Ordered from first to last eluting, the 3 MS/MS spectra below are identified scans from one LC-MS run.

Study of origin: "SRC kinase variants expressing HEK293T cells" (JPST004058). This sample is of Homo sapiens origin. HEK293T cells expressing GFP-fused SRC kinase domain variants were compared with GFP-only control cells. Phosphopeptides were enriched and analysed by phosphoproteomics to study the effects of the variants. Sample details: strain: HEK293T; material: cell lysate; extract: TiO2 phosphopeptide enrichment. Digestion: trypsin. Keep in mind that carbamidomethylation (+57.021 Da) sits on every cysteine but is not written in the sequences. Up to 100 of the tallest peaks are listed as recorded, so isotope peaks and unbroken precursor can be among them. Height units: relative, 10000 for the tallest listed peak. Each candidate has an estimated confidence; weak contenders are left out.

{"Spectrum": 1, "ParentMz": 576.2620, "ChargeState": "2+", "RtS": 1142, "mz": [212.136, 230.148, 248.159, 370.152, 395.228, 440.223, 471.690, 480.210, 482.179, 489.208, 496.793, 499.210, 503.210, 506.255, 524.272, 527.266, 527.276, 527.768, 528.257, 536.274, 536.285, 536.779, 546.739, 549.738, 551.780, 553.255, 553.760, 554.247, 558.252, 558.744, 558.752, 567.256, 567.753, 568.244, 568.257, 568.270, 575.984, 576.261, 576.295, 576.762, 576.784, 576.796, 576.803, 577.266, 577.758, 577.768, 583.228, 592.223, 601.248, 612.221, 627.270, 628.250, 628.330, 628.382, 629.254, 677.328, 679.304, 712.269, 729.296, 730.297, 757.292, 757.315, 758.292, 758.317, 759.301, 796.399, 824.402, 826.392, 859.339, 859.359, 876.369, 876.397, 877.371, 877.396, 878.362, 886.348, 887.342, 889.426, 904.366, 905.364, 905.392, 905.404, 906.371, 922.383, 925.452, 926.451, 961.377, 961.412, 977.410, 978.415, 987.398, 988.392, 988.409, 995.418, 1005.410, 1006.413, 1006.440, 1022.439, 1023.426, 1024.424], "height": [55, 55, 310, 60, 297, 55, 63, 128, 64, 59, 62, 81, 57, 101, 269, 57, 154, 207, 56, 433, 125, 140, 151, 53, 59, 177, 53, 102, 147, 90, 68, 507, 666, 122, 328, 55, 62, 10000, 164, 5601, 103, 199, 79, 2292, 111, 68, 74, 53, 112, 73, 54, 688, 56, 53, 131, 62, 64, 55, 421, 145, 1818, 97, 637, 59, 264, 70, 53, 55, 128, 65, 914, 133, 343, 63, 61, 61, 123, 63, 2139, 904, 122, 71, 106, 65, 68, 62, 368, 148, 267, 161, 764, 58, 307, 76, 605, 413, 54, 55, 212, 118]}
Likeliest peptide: RVY[Phospho]EEFTK, almost certain, 99%
Identified fragments: 230.148 -> y2-H2O, 248.159 -> y2, 370.152 -> b5-H2O^2, 395.228 -> y3, 482.179 -> b3-NH3, 489.208 -> y7-H2O^2, 499.210 -> b3, 503.210 -> b7^2, 506.255 -> y4-H2O, 524.272 -> y4, 527.276 -> prec-H3PO4^2, 567.256 -> prec-H2O^2, 567.753 -> prec-NH3^2, 568.257 -> prec-NH3^2+i, 576.261 -> prec^2, 576.762 -> prec^2+i, 628.250 -> b4, 629.254 -> b4+i, 729.296 -> a5, 730.297 -> a5+i, 757.292 -> b5, 758.292 -> b5+i, 759.301 -> b5+2i, 876.369 -> a6, 877.371 -> a6+i, 886.348 -> b6-H2O, 887.342 -> b6-NH3, 904.366 -> b6, 905.364 -> b6+i, 906.371 -> b6+2i, 977.410 -> y7-H2O, 978.415 -> y7-H2O+i, 987.398 -> b7-H2O, 988.409 -> b7-H2O+i, 995.418 -> y7, 1005.410 -> b7, 1006.413 -> b7+i

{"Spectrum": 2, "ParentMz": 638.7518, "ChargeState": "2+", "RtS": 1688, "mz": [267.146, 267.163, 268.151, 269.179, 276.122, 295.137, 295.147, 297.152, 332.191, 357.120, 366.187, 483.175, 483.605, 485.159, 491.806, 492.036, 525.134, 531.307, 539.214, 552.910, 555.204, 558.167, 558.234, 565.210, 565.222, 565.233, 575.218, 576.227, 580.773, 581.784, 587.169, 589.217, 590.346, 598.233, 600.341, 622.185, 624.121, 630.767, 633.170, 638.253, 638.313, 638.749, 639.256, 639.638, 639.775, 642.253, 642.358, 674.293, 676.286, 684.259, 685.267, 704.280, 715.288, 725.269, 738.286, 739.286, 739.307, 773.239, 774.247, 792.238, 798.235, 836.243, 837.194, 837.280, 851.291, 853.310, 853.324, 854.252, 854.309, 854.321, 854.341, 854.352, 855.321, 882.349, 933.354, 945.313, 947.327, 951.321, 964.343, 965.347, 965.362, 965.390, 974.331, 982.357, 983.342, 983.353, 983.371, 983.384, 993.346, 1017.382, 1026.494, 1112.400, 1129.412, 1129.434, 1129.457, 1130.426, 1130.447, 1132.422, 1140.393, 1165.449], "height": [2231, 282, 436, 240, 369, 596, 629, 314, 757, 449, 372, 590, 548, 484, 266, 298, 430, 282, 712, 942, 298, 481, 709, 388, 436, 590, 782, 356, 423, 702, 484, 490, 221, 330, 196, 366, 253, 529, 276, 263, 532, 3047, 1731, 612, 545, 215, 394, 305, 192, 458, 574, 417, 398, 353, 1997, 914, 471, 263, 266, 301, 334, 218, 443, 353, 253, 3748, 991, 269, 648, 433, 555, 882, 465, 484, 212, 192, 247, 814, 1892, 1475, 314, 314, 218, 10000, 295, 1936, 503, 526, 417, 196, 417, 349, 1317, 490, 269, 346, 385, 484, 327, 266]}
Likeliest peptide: FFEDYY[Phospho]GQK, almost certain, 98%
Identified fragments: 267.146 -> a2, 268.151 -> a2+i, 295.147 -> b2, 332.191 -> y3, 483.175 -> y7-NH3^2, 539.214 -> b4, 565.210 -> y8^2, 575.218 -> y4, 638.749 -> prec^2, 639.256 -> prec^2+i, 684.259 -> b5-H2O, 738.286 -> y5, 739.286 -> y5+i, 853.310 -> y6, 854.309 -> y6+i, 945.313 -> b6, 964.343 -> y7-H2O, 965.347 -> y7-H2O+i, 982.357 -> y7, 983.353 -> y7+i, 1112.400 -> y8-NH3, 1129.434 -> y8

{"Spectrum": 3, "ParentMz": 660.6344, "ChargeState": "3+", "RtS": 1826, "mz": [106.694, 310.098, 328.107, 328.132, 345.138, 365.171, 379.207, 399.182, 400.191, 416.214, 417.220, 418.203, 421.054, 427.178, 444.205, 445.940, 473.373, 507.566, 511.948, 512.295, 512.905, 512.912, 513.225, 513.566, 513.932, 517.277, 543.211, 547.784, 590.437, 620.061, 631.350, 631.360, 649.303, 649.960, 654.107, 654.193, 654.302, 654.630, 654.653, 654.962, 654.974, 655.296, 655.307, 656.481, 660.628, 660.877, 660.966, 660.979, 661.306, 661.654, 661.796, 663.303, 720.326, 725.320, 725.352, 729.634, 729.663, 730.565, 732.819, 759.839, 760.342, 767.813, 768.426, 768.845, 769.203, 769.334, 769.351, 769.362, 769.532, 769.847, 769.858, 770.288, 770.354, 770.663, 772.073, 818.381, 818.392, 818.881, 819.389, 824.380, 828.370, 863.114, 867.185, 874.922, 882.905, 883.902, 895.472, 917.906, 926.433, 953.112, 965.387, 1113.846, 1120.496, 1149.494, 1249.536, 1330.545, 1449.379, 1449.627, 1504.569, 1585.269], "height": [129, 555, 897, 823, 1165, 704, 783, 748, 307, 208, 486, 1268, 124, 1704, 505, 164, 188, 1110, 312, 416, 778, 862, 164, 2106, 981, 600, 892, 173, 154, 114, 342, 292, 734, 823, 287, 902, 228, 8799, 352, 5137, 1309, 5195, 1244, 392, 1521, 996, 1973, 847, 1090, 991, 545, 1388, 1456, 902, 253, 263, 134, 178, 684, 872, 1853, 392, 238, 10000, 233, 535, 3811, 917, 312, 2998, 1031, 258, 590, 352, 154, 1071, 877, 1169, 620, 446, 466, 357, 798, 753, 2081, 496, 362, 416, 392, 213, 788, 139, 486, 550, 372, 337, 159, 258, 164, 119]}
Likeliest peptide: QSEVPDSVY[Phospho]QHLVQDR, almost certain, 99%
Identified fragments: 345.138 -> b3, 379.207 -> int. QHL, 400.191 -> y3-H2O, 416.214 -> a4, 418.203 -> y3, 427.178 -> b4-NH3, 444.205 -> b4, 517.277 -> y4, 654.302 -> y10-NH3^2, 654.630 -> prec-H2O^3, 654.962 -> prec-H2O^3+i, 655.296 -> prec-H2O^3+2i, 660.628 -> prec^3, 660.966 -> prec^3+i, 661.306 -> prec^3+2i, 720.326 -> y11^2, 725.320 -> b7-H2O, 759.839 -> y12-H2O^2, 760.342 -> y12-NH3^2, 768.845 -> y12^2, 769.351 -> y12^2+i, 769.847 -> y12^2+2i, 770.354 -> y12^2+3i, 818.381 -> y13^2, 818.881 -> y13^2+i, 819.389 -> y13^2+2i, 824.380 -> b8-H2O, 882.905 -> y14^2, 895.472 -> y7, 917.906 -> y15-NH3^2, 926.433 -> y15^2, 1120.496 -> y8-H2O